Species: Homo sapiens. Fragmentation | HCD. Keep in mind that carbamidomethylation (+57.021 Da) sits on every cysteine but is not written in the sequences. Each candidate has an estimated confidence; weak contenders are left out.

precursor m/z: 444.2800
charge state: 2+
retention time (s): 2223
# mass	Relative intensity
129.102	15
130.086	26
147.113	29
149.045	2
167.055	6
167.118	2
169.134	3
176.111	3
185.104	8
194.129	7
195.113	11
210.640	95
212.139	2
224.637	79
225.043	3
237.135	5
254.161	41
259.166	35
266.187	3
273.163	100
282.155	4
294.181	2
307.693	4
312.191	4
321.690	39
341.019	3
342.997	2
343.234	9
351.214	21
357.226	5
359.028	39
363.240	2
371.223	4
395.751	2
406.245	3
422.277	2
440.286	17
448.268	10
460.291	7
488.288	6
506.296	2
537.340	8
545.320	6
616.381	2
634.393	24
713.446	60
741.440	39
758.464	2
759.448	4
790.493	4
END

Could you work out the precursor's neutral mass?
From (m/z − 1.00728) × 2 we get 886.545 Da.

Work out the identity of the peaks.
y_1 = 147.113 | y_3 = 343.234 | y_4 = 440.286 | y_5 = 537.340 | y_6 = 634.393 | y_7 = 790.493 | y_7++ = 395.751 | b_2 = 254.161 | b_3 = 351.214 | b_4 = 448.268 | b_4++ = 224.637 | b_5 = 545.320 | b_5++ = 273.163 | b_6++ = 321.690 | b_7 = 741.440 | b_7++ = 371.223 | y_1-H2O = 129.102 | y_1-NH3 = 130.086 | y_4-H2O = 422.277 | b_2-NH3 = 237.135 | a_7 = 713.446 | int. PP-CO = 167.118 | int. PP = 195.113 | int. PPV = 294.181 | int. PPPPV = 488.288

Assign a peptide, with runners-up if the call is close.
PRPPPPVK
Posterior probability: 90%

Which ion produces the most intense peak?
The peak at m/z 273.163 belongs to b_5++, i.e. the first 5 residues (PRPPP), charge 2+.

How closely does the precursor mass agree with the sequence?
The expected m/z is 444.2767, making the error +7.4 ppm.